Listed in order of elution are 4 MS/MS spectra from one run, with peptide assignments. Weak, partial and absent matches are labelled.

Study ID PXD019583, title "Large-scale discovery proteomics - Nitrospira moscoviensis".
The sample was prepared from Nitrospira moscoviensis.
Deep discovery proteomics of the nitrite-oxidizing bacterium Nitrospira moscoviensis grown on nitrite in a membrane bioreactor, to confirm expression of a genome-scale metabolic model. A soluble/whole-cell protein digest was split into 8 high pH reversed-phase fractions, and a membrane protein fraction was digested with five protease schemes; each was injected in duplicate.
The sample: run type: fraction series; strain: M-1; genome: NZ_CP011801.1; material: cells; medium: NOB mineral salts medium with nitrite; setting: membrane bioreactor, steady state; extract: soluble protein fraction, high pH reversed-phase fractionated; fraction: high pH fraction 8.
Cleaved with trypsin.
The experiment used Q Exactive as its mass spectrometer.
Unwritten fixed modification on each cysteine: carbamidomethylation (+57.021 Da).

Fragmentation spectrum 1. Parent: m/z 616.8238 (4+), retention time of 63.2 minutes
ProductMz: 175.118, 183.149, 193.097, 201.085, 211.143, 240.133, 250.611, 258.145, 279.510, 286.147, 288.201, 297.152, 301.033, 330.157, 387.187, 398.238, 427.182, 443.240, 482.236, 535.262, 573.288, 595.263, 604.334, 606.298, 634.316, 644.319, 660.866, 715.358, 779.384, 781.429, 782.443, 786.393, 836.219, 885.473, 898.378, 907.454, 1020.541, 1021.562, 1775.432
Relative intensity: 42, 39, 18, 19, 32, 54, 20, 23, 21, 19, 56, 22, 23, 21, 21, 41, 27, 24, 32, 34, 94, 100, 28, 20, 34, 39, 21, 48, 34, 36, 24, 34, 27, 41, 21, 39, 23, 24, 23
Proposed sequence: FGVTAAAPVAVAAAPAAGGGAAAAPAEEK 0.60; something else 0.40
Assigned peaks:
mz,ion
240.133,AAP internal
258.145,y2-H2O
297.152,PAAG internal
387.187,y3-H2O
427.182,PAEE internal
573.288,y5
634.316,y15++
644.319,y6
715.358,y7
786.393,y8
885.473,b10

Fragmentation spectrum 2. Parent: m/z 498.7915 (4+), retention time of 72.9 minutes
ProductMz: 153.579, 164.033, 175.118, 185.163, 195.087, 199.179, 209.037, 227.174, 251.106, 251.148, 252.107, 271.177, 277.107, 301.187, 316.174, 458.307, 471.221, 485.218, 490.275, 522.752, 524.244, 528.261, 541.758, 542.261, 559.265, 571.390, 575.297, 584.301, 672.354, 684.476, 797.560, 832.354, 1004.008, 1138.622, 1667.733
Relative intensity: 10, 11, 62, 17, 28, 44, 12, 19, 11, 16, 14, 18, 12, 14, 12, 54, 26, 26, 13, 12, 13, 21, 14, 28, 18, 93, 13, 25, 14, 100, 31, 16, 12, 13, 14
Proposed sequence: LLGHNHIGSEHLLLGLLR 0.90
Assigned peaks:
mz,ion
175.118,y1
195.087,GH internal
199.179,a2
227.174,b2
251.148,HI internal
252.107,HN internal
271.177,y2-NH3
458.307,y4
571.390,y5
672.354,b6
684.476,y6
797.560,y7

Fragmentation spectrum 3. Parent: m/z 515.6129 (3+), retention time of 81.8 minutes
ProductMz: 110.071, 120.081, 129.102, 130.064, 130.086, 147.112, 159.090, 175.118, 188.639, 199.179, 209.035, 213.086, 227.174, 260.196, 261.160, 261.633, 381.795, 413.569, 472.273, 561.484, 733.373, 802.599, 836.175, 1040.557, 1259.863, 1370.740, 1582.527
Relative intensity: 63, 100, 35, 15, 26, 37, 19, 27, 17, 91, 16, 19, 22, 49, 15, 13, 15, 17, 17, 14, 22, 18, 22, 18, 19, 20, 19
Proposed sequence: LLFMGHLFNPDLK 0.90
Assigned peaks:
mz,ion
110.071,immonium H
120.081,immonium F
129.102,y1-H2O
130.086,y1-NH3
147.112,y1
199.179,a2
213.086,PD internal
227.174,b2
260.196,y2
261.160,LF internal
472.273,y4

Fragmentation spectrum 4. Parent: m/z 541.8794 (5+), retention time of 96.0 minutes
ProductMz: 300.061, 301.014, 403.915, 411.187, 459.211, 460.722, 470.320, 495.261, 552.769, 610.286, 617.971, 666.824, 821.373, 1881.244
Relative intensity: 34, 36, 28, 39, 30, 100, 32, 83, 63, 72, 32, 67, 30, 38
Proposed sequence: AHHDVFNVLLQVLDDGRLTDSQGR 0.90
Assigned peaks:
mz,ion
411.187,b7++
460.722,b8++
495.261,y9++
552.769,y10++
610.286,y11++
666.824,y12++
821.373,b7